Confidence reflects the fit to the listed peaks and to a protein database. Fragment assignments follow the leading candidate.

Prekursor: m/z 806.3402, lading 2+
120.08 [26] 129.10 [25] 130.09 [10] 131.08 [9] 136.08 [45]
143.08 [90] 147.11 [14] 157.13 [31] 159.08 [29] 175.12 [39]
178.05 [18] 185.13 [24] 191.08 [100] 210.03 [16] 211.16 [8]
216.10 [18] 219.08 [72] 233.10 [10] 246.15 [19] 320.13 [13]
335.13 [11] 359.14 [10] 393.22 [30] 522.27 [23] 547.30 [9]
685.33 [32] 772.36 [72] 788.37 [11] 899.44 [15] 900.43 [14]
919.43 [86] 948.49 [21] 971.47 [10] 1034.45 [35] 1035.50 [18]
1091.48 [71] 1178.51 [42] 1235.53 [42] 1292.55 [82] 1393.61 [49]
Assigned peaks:
120.08 → imm F
131.08 → internal-TG-CO
136.08 → imm Y
159.08 → internal-TG
175.12 → y1+
191.08 → a2+
216.10 → internal-TGG
219.08 → b2+
233.10 → internal-MT
246.15 → y2+
320.13 → b3+
359.14 → b4-H2O+
393.22 → y3+
522.27 → y4+
685.33 → y5+
772.36 → y6+
919.43 → y7+
1034.45 → y8+
1091.48 → y9+
1178.51 → y10+
1235.53 → y11+
1292.55 → y12+
1393.61 → y13+
What it could be:
1. SMTGGSGDFSYEFAR	99%
Modifications: none; Molecular formula: C69H98N18O25S; Calculated monoisotopic mass: 1610.6671 Da; Intensity explained: 74%; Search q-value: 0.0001; Measured neutral mass: 1610.666 Da

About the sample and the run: enzyme=trypsin. The mass spectrometer was Q Exactive HF.